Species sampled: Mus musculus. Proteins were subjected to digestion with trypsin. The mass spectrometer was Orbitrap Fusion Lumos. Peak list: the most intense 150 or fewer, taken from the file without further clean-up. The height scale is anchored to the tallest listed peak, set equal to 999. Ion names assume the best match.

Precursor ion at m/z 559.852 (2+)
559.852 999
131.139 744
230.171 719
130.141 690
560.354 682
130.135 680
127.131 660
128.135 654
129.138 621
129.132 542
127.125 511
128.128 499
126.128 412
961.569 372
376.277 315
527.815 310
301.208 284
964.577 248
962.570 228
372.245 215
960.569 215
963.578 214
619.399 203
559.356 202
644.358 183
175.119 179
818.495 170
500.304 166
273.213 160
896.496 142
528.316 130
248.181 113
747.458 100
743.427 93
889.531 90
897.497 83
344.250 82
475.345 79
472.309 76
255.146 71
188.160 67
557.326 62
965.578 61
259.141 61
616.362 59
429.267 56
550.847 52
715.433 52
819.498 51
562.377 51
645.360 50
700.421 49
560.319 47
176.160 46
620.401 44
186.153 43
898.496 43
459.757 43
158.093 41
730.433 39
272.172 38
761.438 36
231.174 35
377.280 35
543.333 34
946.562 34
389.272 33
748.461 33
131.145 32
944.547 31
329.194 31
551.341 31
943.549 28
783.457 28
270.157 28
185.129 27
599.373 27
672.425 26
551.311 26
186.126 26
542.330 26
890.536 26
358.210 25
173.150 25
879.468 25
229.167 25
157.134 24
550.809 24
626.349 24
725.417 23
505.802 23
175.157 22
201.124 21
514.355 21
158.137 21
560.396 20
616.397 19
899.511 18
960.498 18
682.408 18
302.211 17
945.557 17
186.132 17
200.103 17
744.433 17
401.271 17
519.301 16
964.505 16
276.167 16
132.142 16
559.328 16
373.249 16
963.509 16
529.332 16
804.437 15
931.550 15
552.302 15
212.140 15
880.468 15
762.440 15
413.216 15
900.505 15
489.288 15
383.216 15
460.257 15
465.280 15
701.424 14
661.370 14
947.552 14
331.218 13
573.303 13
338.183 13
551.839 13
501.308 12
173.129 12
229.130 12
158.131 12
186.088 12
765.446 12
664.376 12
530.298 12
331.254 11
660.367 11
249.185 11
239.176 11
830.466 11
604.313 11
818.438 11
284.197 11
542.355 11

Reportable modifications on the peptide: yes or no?
Yes. Reportable: a TMT 6/10/11-plex tag on the N-terminus and a TMT 6/10/11-plex tag on K7.

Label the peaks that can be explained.
y1: 376.277
y2: 475.345
y3: 562.377
y4: 619.399
y5: 747.458
y6: 818.495
b1: 301.208
b2: 372.245
b3: 500.304
b4: 557.326
b5: 644.358
b6: 743.427
y5-NH3: 730.433
b5-H2O: 626.349
b6-H2O: 725.417
a1: 273.213
a2: 344.250
a3: 472.309
a4: 529.332
a5: 616.362
a6: 715.433
prec-H2O++: 550.847
prec-NH3++: 551.341
prec++: 559.852
tag ion: 230.171
reporter: 126.128
reporter: 127.125
reporter: 127.131
reporter: 128.128
reporter: 128.135
reporter: 129.132
reporter: 129.138
reporter: 130.135
reporter: 130.141
reporter: 131.139
reporter: 131.145
reporter iso1: 132.142
tag ion iso1: 231.174
b1 iso1: 302.211
b2 iso1: 373.249
y1 iso1: 377.280
b3 iso1: 501.308
prec-NH3++ iso1: 551.839
prec++ iso1: 560.354
y4 iso1: 620.401
b5 iso1: 645.360
b6 iso1: 744.433
y5 iso1: 748.461
y6 iso1: 819.498

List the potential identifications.
(+229.16)-AAQGSVK(+229.16)
Match confidence: 99%

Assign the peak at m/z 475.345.
m/z 475.345 is assigned as y2, that is, the last 2 residues (VK), charge 1+.

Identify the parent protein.
Protein lin-7 homolog B (Lin7b, O88951), residues 162 to 168.

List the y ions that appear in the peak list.
y1, y2, y3, y4, y5 and y6.